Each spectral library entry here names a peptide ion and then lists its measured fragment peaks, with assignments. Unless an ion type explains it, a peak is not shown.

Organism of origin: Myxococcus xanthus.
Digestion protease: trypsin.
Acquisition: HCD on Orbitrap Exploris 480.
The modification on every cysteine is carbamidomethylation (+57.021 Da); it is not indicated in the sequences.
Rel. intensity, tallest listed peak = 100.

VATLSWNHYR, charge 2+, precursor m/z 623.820
```
254.150/24 = b3-H2O+
272.160/33 = b3+
488.247/21 = y7++
538.769/34 = y8++
574.286/28 = y9++
589.289/24 = y4+
614.819/25 = p-H2O++
775.358/38 = y5+
862.396/100 = y6+
975.478/31 = y7+
1076.528/47 = y8+
```
Est. probability: 99%

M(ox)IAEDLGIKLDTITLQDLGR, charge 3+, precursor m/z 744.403
```
261.126/47 = b2+
332.163/37 = b3+
588.311/33 = y5+
701.394/34 = y6+
723.073/20 = p-CH4SO+++
802.447/70 = y7+
828.477/24 = y15++
886.492/26 = b16++
941.511/27 = y17-H2O++
950.526/32 = y17++
986.041/100 = y18++
1016.572/30 = y9+
1131.604/26 = y10+
1244.687/40 = y11+
1372.787/19 = y12+
```
Est. probability: 99%